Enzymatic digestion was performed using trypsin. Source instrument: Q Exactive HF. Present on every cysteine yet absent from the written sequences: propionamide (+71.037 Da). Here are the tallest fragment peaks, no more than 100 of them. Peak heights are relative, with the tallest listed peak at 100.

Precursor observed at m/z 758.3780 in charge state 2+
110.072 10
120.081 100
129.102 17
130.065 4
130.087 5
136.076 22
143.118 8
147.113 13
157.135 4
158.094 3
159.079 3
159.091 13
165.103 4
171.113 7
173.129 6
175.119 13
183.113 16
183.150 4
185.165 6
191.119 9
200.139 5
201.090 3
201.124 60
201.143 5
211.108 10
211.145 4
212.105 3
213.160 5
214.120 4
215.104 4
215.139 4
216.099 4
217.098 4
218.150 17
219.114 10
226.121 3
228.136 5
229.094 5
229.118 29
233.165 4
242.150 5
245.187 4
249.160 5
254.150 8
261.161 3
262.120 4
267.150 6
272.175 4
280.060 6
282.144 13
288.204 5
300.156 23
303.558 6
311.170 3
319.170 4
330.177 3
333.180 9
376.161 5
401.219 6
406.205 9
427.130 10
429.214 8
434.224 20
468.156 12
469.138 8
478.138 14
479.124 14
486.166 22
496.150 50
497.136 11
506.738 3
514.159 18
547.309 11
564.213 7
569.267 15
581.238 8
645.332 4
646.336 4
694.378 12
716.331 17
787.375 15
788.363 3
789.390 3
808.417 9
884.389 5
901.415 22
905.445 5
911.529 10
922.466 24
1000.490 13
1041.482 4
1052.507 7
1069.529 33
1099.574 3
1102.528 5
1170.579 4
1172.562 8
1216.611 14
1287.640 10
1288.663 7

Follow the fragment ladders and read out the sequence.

For precursor m/z 758.3780 and charge 2+: neutral mass 1514.741 Da.

y series, C-terminal end first, starting from the mass of water plus a proton (19.018):
y1 147.113: +128.095 = K
y2 218.150: +71.037 = A
y3 333.180: +115.030 = D
y4 434.224: +101.044 = T
y5 547.309: +113.085 = L/I
y6 694.378: +147.069 = F
y7 808.417: +114.039 = N
y8 922.466: +114.049 = N
y9 1069.529: +147.063 = F
y10 1216.611: +147.082 = F
y11 1287.640: +71.029 = A
From: last y ion; to: whole peptide (MH+); difference: 228.11 = perhaps D + L/I, or E + V, or M + P (order unknown)

Series: b; read from: N-terminus; start: a proton (1.007):
b2 229.118: +228.111 = perhaps D + L/I, or E + V, or M + P (order unknown)
b3 300.156: +71.038 = A

Together the steps give [228.111 Da]AFFNNFLTDAK, with each open stretch written as its mass. Any L could be I.

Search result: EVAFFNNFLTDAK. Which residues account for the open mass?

EV weighs 228.111, for the gap of 228.111.
Peptide mass: 1514.741 Da (calculated).

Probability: 99%
What each peak is:
mz,ion
147.11,y1
218.15,y2
333.18,y3
434.22,y4
547.31,y5
694.38,y6
808.42,y7
922.47,y8
1069.53,y9
1216.61,y10
1287.64,y11
229.12,b2
300.16,b3
129.10,y1-H2O
130.09,y1-NH3
200.14,y2-H2O
905.45,y8-NH3
1052.51,y9-NH3
211.11,b2-H2O
282.14,b3-H2O
429.21,b4-H2O
201.12,a2
143.12,internal-VA-CO
171.11,internal-VA
191.12,internal-AF-CO
215.14,internal-LT
219.11,internal-AF
229.09,internal-NN
233.17,internal-FL-CO
261.16,internal-FL
262.12,internal-FN
376.16,internal-FNN
120.08,F immonium